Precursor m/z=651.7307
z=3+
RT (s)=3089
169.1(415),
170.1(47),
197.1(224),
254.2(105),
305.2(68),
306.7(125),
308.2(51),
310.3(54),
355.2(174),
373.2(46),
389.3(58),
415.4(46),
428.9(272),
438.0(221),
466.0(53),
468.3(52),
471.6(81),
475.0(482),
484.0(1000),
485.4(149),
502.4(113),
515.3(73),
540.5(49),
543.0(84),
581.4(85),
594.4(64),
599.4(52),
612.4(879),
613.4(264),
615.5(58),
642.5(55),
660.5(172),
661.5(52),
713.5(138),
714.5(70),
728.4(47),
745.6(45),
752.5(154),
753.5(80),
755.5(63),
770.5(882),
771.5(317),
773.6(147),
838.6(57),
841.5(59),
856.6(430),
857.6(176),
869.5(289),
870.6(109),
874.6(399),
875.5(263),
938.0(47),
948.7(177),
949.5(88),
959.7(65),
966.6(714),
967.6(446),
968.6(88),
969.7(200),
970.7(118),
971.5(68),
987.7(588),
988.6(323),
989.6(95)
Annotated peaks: y3+ 305.2, y5+ 515.3, y6+ 612.4, y6++ 306.7, y7+ 713.5, y8+ 770.5, y9+ 869.5, y10+ 966.6, y10++ 484.0, y11++ 540.5, b3+ 389.3, b4+ 502.4, b6+ 660.5, b7+ 773.6, b8+ 874.6, b8++ 438.0, b9+ 987.7, b10++ 543.0, y6-H2O+ 594.4, y8-H2O+ 752.5, y10-H2O++ 475.0, b6-H2O+ 642.5, b7-H2O+ 755.5, b8-H2O+ 856.6, a7+ 745.6, b9-H2O++ or b4-NH3+ 485.4, y6+ isotope 613.4, b6+ isotope 661.5, y7+ isotope 714.5, y8+ isotope 771.5, y9+ isotope 870.6, y10+ isotope 967.6, b9+ isotope 988.6
Proposed sequence: KFLLGTITLPVGTPPITGK
Conf.: very strong, 99%
Modified residues: none
Error: -0.4 ppm
Share of listed intensity explained: 72%
Cleavages seen: 12 of 18
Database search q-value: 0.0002
From protein: cellulase (Ccel_0286, B8I593)
Residues: 87-105
Taxon: Ruminiclostridium cellulolyticum
Order taken from the database: K1-L3, G5-T6, P15-I16, T17-K19

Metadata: Sample conditions: organism: Ruminiclostridium cellulolyticum + Desulfovibrio vulgaris + Methanospirillum hungatei + Methanosaeta concilii; strain: H10 + Hildenborough + JF-1 + GP6; material: cells (quad-culture cell pellet); medium: modified VM medium with 10 g/L cellulose. Protease used: trypsin. Mass spectrometer: LTQ Orbitrap Elite. Fragmentation method: HCD. Fragment masses are of low resolution, good to about 0.5 m/z.